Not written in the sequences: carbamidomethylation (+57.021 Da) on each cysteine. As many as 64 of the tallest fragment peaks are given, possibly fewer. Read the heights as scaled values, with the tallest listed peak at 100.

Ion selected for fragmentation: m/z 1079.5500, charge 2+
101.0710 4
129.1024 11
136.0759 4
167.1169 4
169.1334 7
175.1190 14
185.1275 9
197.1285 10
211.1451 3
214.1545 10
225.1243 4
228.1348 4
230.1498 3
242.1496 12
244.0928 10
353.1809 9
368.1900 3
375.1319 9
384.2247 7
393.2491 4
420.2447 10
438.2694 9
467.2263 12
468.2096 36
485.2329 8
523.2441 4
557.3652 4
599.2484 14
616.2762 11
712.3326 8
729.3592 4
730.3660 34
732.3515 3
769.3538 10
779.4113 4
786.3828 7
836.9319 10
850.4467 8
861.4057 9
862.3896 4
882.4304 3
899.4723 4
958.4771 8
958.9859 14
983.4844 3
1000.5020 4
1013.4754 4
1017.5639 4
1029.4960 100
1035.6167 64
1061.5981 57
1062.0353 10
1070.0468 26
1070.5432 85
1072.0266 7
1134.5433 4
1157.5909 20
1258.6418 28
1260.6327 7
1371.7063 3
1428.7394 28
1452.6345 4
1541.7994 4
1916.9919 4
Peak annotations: 175.1190 [y1] | 730.3660 [y6] | 861.4057 [y7] | 1029.4960 [y9] | 1157.5909 [y10] | 1258.6418 [y11] | 1371.7063 [y12] | 1428.7394 [y13] | 836.9319 [y15^2] | 958.4771 [y17^2] | 242.1496 [b2] | 485.2329 [b4] | 616.2762 [b5] | 729.3592 [b6] | 786.3828 [b7] | 899.4723 [b8] | 1000.5020 [b9] | 225.1243 [b2-NH3] | 353.1809 [b3-NH3] | 467.2263 [b4-H2O] | 468.2096 [b4-NH3] | 599.2484 [b5-NH3] | 712.3326 [b6-NH3] | 769.3538 [b7-NH3] | 882.4304 [b8-NH3] | 983.4844 [b9-NH3] | 101.0710 [a1] | 214.1545 [a2] | 1070.0468 [precursor-H2O^2] | 1070.5432 [precursor-NH3^2] | 230.1498 [int. TK] | 244.0928 [int. QD] | 375.1319 [int. QDM] | 958.9859 [y17^2 iso1]
ID: QIQDMLGLTKPAMPMQQAR at M+1 (90%)
PTMs: none
Formula: C91H157N27O27S3
Explained intensity: 67%
Protein: Protein transport protein Sec23B (SEC23B, Q15437)
Location: 199-217

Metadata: The sample derives from Homo sapiens. Recorded for this sample: material: prostate tissue, formalin-fixed paraffin-embedded; method: Super-SILAC spike-in standard, SAX fractionation, Q Exactive; extract: whole cell protein extract, FASP digest. The protein sample was treated with trypsin for digestion. Fragmentation method: HCD.